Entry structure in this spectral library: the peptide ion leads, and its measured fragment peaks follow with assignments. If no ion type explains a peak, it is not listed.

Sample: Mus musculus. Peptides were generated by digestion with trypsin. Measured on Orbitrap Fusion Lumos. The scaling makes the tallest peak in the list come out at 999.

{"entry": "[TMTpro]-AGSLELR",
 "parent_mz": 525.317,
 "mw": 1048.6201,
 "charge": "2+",
 "peaks": [[112.0867, 96, "imm R-NH3"], [158.0921, 240, "y1-NH3"], [175.1186, 999, "y1"], [271.1740, 177, "y2-NH3"], [288.2025, 728, "y2"], [305.2141, 609, "cleaved tag"], [376.2510, 122, "b1"], [433.2723, 83, "b2"], [520.3044, 230, "b3"], [633.3882, 168, "b4"], [674.3888, 103, "y6"], [762.4302, 239, "b5"]]}
Conf.: 98%

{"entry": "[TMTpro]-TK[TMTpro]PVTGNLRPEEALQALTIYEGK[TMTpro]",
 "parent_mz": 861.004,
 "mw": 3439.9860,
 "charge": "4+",
 "peaks": [[136.0751, 117, "imm Y"], [187.1433, 46, "int LT-CO"], [197.1274, 29, "int PV"], [215.1381, 25, "int LT"], [305.2135, 96, "cleaved tag"], [406.2610, 43, "b1"], [419.7848, 65, "b2++"], [451.3188, 150, "y1"], [508.3404, 374, "y2"], [619.3729, 48, "y3-H2O"], [637.3834, 227, "y3"], [788.4939, 46, "b9++"], [800.4464, 314, "y4"], [838.5634, 30, "b2"], [901.5428, 35, "b11++"], [913.5311, 52, "y5"], [1014.5781, 71, "y6"], [1558.9548, 60, "b9-NH3"], [2215.3022, 181, "a15"], [2243.2979, 999, "b15"], [2286.3396, 70, "a16"], [2314.3354, 773, "b16"], [2427.4187, 147, "b17"], [2510.4563, 365, "b18-H2O"], [2528.4717, 64, "b18"]]}
Conf.: 99%

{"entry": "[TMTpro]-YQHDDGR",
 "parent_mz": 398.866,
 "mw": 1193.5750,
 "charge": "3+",
 "peaks": [[110.0710, 999, "imm H"], [112.0866, 68, "imm R-NH3"], [136.0753, 350, "imm Y"], [157.1079, 27, "y1-H2O"], [158.0920, 182, "y1-NH3"], [175.1185, 316, "y1"], [215.1134, 98, "y2-NH3"], [225.0977, 37, "int HD-CO"], [231.0607, 33, "int DD"], [232.1399, 772, "y2"], [253.0926, 97, "int HD"], [305.2139, 407, "cleaved tag"], [330.1401, 46, "y3-NH3"], [347.1668, 327, "y3"], [368.1195, 31, "int HDD"], [440.2822, 279, "a1"], [445.1674, 37, "y4-NH3"], [462.1938, 310, "y4"], [468.2765, 483, "b1"], [568.3412, 53, "a2"], [596.3355, 131, "b2"], [599.2524, 227, "y5"], [710.2845, 162, "y6-NH3"], [727.3118, 32, "y6"]]}
Conf.: 99%